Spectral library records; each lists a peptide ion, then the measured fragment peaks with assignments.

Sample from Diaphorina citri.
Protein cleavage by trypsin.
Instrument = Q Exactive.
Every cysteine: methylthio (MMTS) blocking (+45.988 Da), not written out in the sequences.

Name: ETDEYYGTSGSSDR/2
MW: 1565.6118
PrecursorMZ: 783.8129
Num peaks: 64
129.1022 3
136.0755 24 Imm-Y
140.0705 8
158.0813 4
171.0774 3
175.1189 31 y1
185.0560 6
185.0923 9
186.0769 3
195.0759 24
203.1027 11 a2
213.0871 11 b2-18
217.0822 10 int(TD)
231.0982 7 b2
237.4367 2
245.0763 63 int(DE)
247.1077 4
265.1187 3 int(EY-28)
275.1017 3 int(EY-18)
282.1099 4
293.1150 10 int(EY)
299.1386 8 int(YY-28)
310.1042 10
327.1309 4 int(YY)
328.1128 26 b3-18
346.1231 18 b3
348.1240 3
349.1374 4
362.1339 3
377.1760 3 y3
408.1403 12 int(DEY)
429.1634 6
439.1480 8
447.1690 3 a4
449.1671 3
457.1564 31 b4-18
457.3733 4
464.2121 5 y4
475.1668 12 b4
504.2061 3 y5-17
521.2306 14 y5
556.2141 4
574.2209 5
593.2148 8
602.2197 3
608.2626 28 y6
610.2397 4
620.2171 7 b5-18
638.2325 7 b5
709.3050 15 y7
748.3227 12 y8-18
766.3317 100 y8
789.1366 4
911.3680 5 y9-18
912.3861 6 y9-17
929.3942 77 y9
929.5673 6
1092.4622 23 y10
1093.4603 29 y10 M+1
1221.4958 6 y11
1222.5074 6 y11 M+1
1336.5139 4 y12
1337.5393 7
1515.3848 4
Match probability: 99%